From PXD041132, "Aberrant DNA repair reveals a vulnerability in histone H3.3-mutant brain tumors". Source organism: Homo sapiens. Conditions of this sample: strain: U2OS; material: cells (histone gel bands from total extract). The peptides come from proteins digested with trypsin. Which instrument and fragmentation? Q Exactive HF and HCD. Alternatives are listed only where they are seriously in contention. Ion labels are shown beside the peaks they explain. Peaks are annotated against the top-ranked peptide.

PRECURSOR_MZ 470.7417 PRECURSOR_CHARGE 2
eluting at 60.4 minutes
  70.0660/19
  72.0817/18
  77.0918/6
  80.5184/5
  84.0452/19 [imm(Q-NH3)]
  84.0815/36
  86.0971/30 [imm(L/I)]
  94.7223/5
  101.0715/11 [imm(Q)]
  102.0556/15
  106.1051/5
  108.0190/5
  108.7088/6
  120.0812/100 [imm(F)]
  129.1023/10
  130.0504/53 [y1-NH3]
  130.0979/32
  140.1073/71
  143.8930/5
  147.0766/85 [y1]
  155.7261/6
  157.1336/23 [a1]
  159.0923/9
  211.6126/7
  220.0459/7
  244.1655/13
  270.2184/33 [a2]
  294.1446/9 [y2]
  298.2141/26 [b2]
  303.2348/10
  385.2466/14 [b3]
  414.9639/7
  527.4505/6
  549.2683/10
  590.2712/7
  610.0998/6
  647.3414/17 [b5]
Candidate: K[+56.0262]LSFDFQ - 80% or [+56.0262]-KLSFDFQ - 5%
From protein: Tryptophan--tRNA ligase, cytoplasmic (WARS1, P23381)
Taxon: Homo sapiens
Measured neutral mass: 939.469 Da